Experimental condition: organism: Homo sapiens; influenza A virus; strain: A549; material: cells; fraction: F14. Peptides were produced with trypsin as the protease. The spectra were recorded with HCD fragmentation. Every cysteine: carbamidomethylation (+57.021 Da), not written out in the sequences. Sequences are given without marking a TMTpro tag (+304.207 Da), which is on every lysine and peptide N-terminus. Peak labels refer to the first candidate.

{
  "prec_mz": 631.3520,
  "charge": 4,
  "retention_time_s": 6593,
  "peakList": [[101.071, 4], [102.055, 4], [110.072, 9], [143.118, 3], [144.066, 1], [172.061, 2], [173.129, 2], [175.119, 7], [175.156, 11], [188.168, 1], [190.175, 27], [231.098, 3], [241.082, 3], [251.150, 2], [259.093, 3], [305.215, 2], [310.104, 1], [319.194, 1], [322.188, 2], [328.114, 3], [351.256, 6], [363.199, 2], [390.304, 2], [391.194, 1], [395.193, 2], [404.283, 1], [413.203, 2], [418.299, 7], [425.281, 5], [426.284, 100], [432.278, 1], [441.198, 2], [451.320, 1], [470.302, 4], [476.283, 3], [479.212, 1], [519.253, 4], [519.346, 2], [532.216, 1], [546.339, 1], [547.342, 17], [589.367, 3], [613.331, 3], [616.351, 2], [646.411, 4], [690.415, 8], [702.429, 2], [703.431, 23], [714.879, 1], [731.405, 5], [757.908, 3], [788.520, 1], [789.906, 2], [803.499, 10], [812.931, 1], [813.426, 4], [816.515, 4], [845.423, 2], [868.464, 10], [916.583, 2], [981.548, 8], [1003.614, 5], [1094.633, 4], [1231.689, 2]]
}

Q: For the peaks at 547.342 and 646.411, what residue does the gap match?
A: The peaks are 99.069 apart, matching valine (V) with residue mass 99.068.

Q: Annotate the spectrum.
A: [(175.119, "y_1"), (391.194, "y_3"), (519.253, "y_4"), (731.405, "y_6"), (868.464, "y_7"), (981.548, "y_8"), (1094.633, "y_9"), (1231.689, "y_10"), (616.351, "y_10²⁺"), (789.906, "y_13²⁺"), (418.299, "b_1"), (547.342, "b_2"), (646.411, "b_3"), (703.431, "b_4"), (816.515, "b_5"), (714.879, "b_10²⁺"), (757.908, "y_13-CH4SO²⁺"), (845.423, "y_14-NH3²⁺"), (390.304, "a_1"), (519.346, "a_2"), (788.520, "a_5"), (101.071, "Imm-Q"), (102.055, "Imm-E"), (110.072, "Imm-H"), (305.215, "whole tag")]

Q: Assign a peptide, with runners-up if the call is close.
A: LEVGIQAM[Oxidation]EHLIHVLQTDR
Certainty: very high

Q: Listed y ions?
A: y1, y3, y4, y6, y7, y8, y9, y10 and y13.

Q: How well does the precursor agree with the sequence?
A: The deviation from the calculated m/z of 631.3485 is +5.6 ppm.

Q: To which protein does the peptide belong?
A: General vesicular transport factor p115 (USO1, O60763, Homo sapiens), residues 55 to 73.